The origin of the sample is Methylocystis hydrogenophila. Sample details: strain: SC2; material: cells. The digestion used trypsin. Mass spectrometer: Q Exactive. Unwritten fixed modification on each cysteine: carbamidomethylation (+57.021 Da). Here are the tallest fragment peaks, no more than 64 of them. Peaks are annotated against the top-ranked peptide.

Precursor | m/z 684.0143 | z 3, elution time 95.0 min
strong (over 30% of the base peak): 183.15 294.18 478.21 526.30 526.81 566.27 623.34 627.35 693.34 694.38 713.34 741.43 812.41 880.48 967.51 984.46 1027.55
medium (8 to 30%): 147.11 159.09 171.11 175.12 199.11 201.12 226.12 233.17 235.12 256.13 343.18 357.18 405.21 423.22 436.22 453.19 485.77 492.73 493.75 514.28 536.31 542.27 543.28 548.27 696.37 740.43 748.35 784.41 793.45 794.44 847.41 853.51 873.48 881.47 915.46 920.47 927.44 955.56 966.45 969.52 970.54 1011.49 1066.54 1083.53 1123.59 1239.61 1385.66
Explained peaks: y1 = 147.11; internal VA = 171.11; internal SL = 201.12; b2 = 235.12; y2 = 294.18; b6++ = 357.18; y3-H2O = 405.21; y3 = 423.22; b4 = 453.19; b9++ = 492.73; y4 = 536.31; b10++ = 542.27; b5-H2O = 548.27; b5 = 566.27; y5 = 623.34; y6 = 694.38; b6 = 713.34; a7 = 784.41; y7 = 793.45; b7 = 812.41; y8 = 880.48; b9-CH4SO = 920.47; b8 = 927.44; b9-H2O = 966.45; y9 = 967.51; b9 = 984.46; b10 = 1083.53; y11 = 1123.59
Best hit: HPAM(ox)LFVDGVSSVASLEFK (prob. 0.99)
Elemental formula: C93H144N22O28S
Calculated monoisotopic mass: 2049.0241 Da
Precursor mass error: -1.5 ppm
Matched intensity: 54%
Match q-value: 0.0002
Residues whose order the peaks leave open: H1-P2, A3-M4